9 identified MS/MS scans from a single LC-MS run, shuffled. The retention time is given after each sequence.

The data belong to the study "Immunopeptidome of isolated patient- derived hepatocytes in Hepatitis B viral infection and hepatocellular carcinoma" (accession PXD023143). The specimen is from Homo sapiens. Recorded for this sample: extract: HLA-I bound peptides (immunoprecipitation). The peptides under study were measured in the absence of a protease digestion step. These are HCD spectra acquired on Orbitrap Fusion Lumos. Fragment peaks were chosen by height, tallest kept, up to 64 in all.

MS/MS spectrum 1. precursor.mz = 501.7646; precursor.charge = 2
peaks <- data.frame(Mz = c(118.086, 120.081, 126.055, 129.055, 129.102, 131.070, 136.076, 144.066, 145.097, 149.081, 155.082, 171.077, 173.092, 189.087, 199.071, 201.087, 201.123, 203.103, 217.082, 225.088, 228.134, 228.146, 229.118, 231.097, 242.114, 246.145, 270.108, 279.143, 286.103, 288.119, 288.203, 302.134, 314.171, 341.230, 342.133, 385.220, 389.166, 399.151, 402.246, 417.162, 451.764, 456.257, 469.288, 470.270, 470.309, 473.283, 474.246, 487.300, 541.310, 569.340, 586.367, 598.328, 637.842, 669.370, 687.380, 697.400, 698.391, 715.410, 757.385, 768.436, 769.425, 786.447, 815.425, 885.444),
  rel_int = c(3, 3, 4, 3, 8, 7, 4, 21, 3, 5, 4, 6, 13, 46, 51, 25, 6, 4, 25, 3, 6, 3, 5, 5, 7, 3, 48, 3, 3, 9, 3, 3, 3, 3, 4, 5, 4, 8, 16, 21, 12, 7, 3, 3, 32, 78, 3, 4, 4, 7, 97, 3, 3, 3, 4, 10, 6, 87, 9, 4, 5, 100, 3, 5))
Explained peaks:
- 118.086: y1
- 145.097: int. TA-CO
- 155.082: int. TA-H2O
- 173.092: int. TA
- 189.087: a2
- 199.071: b2-H2O
- 201.087: int. AE
- 217.082: b2
- 228.134: y2-H2O
- 228.146: int. AR
- 229.118: y2-NH3
- 246.145: y2
- 270.108: b3-H2O
- 288.119: b3
- 302.134: int. TAE
- 314.171: int. AEI
- 341.230: int. IAR
- 385.220: y3-NH3
- 389.166: a4
- 399.151: b4-H2O
- 402.246: y3
- 417.162: b4
- 456.257: y4-NH3
- 469.288: int. IARQ
- 470.270: int. EIAR
- 473.283: y4
- 569.340: y5-NH3
- 586.367: y5
- 697.400: y6-H2O
- 715.410: y6
- 757.385: b7
- 768.436: y7-H2O
- 769.425: y7-NH3
- 786.447: y7
- 885.444: b8
What it could be:
1) DTAEIARQV - 99%
RT (min): 41.7

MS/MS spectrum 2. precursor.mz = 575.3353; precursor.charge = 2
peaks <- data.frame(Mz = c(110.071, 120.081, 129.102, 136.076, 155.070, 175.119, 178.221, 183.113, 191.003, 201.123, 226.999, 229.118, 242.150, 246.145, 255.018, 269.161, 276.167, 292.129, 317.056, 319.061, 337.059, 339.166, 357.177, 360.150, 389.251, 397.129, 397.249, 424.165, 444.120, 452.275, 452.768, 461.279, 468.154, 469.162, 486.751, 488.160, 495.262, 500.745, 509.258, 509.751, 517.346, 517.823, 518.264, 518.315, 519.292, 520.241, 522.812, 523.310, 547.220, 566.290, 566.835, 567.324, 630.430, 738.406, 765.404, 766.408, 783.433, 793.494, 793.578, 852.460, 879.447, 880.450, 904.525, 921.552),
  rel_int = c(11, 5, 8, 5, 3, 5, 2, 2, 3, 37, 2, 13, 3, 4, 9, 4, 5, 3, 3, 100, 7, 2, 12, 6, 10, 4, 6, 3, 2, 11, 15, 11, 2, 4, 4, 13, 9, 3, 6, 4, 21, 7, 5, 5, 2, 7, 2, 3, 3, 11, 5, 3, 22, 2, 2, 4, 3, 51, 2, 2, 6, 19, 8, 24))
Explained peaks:
- 136.076: Imm-Y
- 175.119: y1
- 201.123: a2
- 229.118: b2
- 242.150: int. LQ
- 276.167: y2
- 292.129: int. QY
- 339.166: b3-H2O
- 357.177: b3
- 389.251: y3
- 397.249: y6++
- 452.275: y7-H2O++
- 452.768: y7-NH3++
- 461.279: y7++
- 517.346: y4
- 517.823: y8++
- 520.241: b4
- 630.430: y5
- 793.494: y6
- 904.525: y7-NH3
- 921.552: y7
What it could be:
1) DLQYIKITR - 99%
RT (min): 53.4

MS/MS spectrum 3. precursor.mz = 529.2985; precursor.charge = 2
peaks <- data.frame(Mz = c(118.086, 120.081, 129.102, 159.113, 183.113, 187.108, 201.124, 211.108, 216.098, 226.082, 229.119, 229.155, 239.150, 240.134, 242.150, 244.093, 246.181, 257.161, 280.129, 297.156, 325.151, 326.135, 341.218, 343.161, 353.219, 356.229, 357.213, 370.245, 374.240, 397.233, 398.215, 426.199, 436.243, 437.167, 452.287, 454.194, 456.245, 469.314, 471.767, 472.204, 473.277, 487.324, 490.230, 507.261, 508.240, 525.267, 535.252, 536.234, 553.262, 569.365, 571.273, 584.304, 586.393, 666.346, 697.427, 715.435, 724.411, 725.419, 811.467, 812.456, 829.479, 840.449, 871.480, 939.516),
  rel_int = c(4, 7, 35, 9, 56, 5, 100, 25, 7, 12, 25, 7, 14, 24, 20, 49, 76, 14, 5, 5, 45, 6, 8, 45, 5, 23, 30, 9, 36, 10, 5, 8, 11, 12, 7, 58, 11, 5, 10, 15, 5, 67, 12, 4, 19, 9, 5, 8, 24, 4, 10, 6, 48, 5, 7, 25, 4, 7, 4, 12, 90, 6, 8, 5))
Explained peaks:
- 118.086: y1
- 201.124: a2
- 211.108: b2-H2O
- 216.098: int. NE-CO
- 226.082: int. NE-H2O
- 229.119: b2
- 229.155: y2-NH3
- 242.150: int. IQ
- 244.093: int. NE
- 246.181: y2
- 257.161: int. QK
- 325.151: b3-H2O
- 326.135: b3-NH3
- 341.218: int. VIQ
- 343.161: b3
- 356.229: y3-H2O
- 357.213: y3-NH3
- 370.245: int. IQK
- 374.240: y3
- 454.194: b4-H2O
- 456.245: int. NEVI
- 469.314: y4-H2O
- 472.204: b4
- 487.324: y4
- 553.262: b5-H2O
- 569.365: y5-NH3
- 571.273: b5
- 586.393: y5
- 666.346: b6-H2O
- 697.427: y6-H2O
- 715.435: y6
- 811.467: y7-H2O
- 812.456: y7-NH3
- 829.479: y7
What it could be:
1) EVNEVIQKV - 99%
RT (min): 46.6

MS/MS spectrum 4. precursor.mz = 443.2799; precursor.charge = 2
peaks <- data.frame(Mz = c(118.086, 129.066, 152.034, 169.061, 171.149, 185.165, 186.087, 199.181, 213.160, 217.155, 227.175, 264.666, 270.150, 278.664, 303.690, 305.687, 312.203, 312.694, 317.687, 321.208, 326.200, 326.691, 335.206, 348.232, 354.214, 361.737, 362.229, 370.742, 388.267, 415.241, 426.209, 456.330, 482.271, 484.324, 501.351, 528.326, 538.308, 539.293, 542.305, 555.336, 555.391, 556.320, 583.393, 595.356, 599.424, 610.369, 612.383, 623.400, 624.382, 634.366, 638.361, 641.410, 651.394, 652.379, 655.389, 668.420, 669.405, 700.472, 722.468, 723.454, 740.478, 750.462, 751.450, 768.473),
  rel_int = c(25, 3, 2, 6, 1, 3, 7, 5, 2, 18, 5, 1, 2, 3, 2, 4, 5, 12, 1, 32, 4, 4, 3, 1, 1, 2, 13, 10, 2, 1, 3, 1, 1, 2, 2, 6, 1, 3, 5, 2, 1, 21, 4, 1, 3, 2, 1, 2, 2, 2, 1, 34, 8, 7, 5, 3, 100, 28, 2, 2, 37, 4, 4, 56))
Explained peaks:
- 118.086: y1
- 169.061: b2-NH3
- 185.165: int. LV-CO
- 186.087: b2
- 199.181: int. LL-CO
- 213.160: int. LV
- 217.155: y2
- 227.175: int. LL
- 270.150: b5-NH3++
- 278.664: b5++
- 326.200: b6-H2O++
- 326.691: b6-NH3++
- 335.206: b6++
- 426.209: b4-NH3
- 484.324: int. TRLL
- 528.326: a5
- 538.308: b5-H2O
- 539.293: b5-NH3
- 556.320: b5
- 599.424: y5
- 641.410: a6
- 651.394: b6-H2O
- 652.379: b6-NH3
- 669.405: b6
- 700.472: y6
- 740.478: a7
- 750.462: b7-H2O
- 751.450: b7-NH3
- 768.473: b7
What it could be:
1) GQTRLLVV - 99%
RT (min): 58.2

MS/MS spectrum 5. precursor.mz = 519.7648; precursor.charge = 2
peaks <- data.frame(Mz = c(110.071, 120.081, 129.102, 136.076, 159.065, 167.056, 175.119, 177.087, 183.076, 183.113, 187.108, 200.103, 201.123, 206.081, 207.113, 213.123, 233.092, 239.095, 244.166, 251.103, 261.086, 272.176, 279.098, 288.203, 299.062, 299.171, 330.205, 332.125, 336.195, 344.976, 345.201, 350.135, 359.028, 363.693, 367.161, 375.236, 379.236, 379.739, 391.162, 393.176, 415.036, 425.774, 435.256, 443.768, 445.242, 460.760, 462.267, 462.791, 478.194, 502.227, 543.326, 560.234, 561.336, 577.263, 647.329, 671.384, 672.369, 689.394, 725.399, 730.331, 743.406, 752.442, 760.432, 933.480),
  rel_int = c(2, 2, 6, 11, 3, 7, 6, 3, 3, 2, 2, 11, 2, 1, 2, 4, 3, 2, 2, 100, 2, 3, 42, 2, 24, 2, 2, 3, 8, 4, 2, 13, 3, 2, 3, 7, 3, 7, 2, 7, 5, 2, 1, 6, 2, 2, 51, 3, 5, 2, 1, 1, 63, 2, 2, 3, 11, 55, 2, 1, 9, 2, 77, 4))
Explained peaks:
- 136.076: Imm-Y
- 175.119: y1
- 183.113: int. SL-H2O
- 187.108: int. VS
- 200.103: int. AQ
- 201.123: int. SL
- 251.103: a2
- 261.086: b2-H2O
- 279.098: b2
- 288.203: y2
- 299.171: int. AQV
- 332.125: b3-H2O
- 336.195: y6-H2O++
- 345.201: y6++
- 350.135: b3
- 375.236: y3
- 445.242: y4-NH3
- 462.267: y4
- 478.194: b4
- 543.326: y5-H2O
- 560.234: b5-NH3
- 561.336: y5
- 577.263: b5
- 671.384: y6-H2O
- 672.369: y6-NH3
- 689.394: y6
- 743.406: y7-NH3
- 760.432: y7
What it could be:
1) DYAQVSSLR - 99%
RT (min): 44.3

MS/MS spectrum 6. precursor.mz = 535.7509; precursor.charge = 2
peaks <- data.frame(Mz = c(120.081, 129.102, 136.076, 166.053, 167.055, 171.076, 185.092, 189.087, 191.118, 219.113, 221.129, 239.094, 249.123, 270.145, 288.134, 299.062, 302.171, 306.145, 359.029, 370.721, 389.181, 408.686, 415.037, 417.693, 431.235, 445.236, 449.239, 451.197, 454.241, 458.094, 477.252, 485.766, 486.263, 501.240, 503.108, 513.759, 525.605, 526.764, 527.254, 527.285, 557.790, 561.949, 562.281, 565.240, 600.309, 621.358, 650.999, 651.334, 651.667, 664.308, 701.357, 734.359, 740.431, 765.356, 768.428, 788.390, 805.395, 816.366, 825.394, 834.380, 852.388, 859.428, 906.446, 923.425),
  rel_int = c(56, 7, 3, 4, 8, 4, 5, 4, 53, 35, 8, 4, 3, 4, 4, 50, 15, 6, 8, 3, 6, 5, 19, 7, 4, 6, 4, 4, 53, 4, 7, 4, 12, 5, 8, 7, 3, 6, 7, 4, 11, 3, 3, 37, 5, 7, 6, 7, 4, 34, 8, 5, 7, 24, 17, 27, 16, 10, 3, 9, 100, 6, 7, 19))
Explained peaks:
- 120.081: Imm-F
- 166.053: y1
- 171.076: int. ST-H2O
- 189.087: int. ST
- 191.118: a2
- 219.113: b2
- 288.134: b3-H2O
- 306.145: b3
- 389.181: b4-H2O
- 417.693: y7-H2O++
- 451.197: y3
- 501.240: y4-CH4SO
- 565.240: y4
- 600.309: y5-CH4SO
- 664.308: y5
- 701.357: y6-CH4SO
- 765.356: y6
- 788.390: y7-CH4SO
- 834.380: y7-H2O
- 852.388: y7
- 859.428: y8-CH4SO
- 923.425: y8
What it could be:
1) FASTVNREM(+15.99) - 99%
Probable second peptide in the scan: AQRKHFPSV [z=2] - y3 302.171, y4 449.239, b5 621.358, b6 768.428
RT (min): 28.7

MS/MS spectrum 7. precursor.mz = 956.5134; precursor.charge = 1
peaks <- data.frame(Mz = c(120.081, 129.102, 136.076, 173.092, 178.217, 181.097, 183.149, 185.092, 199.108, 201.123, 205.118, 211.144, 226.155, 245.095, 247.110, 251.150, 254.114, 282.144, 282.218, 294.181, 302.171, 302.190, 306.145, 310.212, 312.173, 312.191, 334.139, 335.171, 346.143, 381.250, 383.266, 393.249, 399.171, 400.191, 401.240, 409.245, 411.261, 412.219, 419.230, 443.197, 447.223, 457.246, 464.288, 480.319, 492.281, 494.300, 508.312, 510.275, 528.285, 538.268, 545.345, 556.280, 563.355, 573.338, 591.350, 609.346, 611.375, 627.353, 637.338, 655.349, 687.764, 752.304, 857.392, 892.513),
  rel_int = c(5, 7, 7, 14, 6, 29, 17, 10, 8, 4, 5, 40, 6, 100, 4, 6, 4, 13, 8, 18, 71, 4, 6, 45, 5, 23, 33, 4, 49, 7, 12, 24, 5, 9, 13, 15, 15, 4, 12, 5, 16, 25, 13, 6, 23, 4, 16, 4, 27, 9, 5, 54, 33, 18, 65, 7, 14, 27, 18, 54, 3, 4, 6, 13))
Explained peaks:
- 181.097: b2-CH4SO
- 205.118: y2
- 245.095: b2
- 282.144: b3-CH4SO
- 294.181: int. TPL-H2O
- 302.171: y3
- 310.212: int. PLV
- 312.191: int. TPL
- 346.143: b3
- 401.240: y4
- 409.245: int. PTPL
- 411.261: int. TPLV
- 443.197: b4
- 492.281: b5-CH4SO
- 494.300: int. PLVPS
- 508.312: int. PTPLV
- 528.285: a5
- 538.268: b5-H2O
- 556.280: b5
- 591.350: b6-CH4SO
- 611.375: y6
- 627.353: a6
- 637.338: b6-H2O
- 655.349: b6
- 892.513: precursor-CH4SO
What it could be:
1) M(+15.99)PTPLVPSV - 99%
RT (min): 67.4

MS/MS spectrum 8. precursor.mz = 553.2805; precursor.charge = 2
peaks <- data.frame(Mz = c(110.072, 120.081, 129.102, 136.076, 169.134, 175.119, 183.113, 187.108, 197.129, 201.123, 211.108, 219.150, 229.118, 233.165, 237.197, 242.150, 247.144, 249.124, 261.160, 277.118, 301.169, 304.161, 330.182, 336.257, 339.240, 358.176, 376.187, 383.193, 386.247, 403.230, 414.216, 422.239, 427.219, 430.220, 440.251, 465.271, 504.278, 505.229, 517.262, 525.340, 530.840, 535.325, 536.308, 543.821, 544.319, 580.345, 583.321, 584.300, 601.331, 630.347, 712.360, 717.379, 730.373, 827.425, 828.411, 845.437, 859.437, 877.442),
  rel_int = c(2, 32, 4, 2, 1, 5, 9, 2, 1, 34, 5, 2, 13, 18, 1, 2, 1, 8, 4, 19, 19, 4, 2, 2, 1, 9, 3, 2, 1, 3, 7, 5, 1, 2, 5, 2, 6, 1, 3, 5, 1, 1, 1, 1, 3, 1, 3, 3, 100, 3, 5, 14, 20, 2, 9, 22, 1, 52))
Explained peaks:
- 120.081: Imm-F
- 175.119: y1
- 201.123: a2
- 211.108: b2-H2O
- 219.150: int. VF-CO
- 229.118: b2
- 247.144: int. VF
- 249.124: int. FE-CO
- 277.118: int. FE
- 301.169: y5++
- 304.161: y2
- 358.176: b3-H2O
- 376.187: b3
- 403.230: y3
- 427.219: int. EPTV
- 430.220: y7-H2O++
- 504.278: y4
- 505.229: b4
- 583.321: y5-H2O
- 584.300: y5-NH3
- 601.331: y5
- 712.360: y6-H2O
- 730.373: y6
- 859.437: y7-H2O
- 877.442: y7
What it could be:
1) EVFEPTVER - 99%
RT (min): 47.2

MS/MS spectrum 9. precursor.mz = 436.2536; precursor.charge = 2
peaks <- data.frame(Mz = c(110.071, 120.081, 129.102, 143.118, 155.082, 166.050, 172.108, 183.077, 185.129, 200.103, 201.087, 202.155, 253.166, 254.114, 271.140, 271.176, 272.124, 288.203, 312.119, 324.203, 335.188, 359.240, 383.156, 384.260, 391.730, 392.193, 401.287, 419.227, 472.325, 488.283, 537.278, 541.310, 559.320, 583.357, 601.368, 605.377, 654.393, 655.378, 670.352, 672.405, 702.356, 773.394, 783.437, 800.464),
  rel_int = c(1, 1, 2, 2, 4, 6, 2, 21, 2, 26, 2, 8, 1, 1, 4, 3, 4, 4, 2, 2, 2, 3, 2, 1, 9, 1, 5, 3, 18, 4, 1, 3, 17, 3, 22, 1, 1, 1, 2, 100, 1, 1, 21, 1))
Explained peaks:
- 172.108: a2
- 183.077: b2-NH3
- 185.129: int. AL
- 200.103: b2
- 201.087: int. AE
- 254.114: b3-NH3
- 271.140: b3
- 271.176: y2-NH3
- 272.124: int. AEA
- 288.203: y2
- 383.156: b4-NH3
- 384.260: y3-NH3
- 391.730: y7-H2O++
- 401.287: y3
- 472.325: y4
- 583.357: y5-H2O
- 601.368: y5
- 654.393: y6-H2O
- 655.378: y6-NH3
- 672.405: y6
- 783.437: y7-NH3
- 800.464: y7
What it could be:
1) AQAEALRI - 99%
RT (min): 49.3